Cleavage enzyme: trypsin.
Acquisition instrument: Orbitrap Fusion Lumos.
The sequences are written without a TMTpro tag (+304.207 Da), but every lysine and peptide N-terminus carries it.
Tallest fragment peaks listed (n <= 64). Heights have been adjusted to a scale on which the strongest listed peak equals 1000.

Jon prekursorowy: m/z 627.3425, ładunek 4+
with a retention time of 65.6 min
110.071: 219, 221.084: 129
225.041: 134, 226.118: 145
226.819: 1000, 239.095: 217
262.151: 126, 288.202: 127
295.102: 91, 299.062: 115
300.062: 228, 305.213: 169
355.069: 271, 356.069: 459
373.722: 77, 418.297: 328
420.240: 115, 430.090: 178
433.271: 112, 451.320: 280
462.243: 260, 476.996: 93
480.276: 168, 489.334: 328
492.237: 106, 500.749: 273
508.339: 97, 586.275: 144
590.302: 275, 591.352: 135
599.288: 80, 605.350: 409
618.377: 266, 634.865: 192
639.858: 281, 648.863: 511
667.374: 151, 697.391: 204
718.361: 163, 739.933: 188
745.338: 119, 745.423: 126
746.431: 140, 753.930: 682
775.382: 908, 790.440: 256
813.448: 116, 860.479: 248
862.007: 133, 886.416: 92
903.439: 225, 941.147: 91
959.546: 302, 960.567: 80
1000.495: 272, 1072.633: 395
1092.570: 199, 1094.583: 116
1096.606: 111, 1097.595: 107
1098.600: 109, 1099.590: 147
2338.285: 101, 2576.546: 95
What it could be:
- IAEQNVIHSPLPQGQQWTR	99%
PTMs: only the fixed ones | Chemical formula: C105[13C]7H177N31[15N]2O32 | Monoisotopic mass: 2505.3413 Da | Precursor mass error: -0.2 ppm | Matched intensity: 52% | Bonds covered: 16 of 18 | Residues whose order the peaks leave open: W17-R19
Fragment assignments: imm. H (110.071), PQ internal (226.118), intact tag (305.213), b1 (418.297), y3 (462.243), b2 (489.334), y8-NH3 2+ (492.237), y8 2+ (500.749), y4 (590.302), b8 2+ (605.350), b3 (618.377), b9-H2O 2+ (639.858), b9 2+ (648.863), b10 2+ (697.391), y5 (718.361), b11-NH3 2+ (745.423), b4 (746.431), b11 2+ (753.930), y6 (775.382), b5 (860.479), y7-NH3 (886.416), y7 (903.439), b6 (959.546), y8 (1000.495), b7 (1072.633)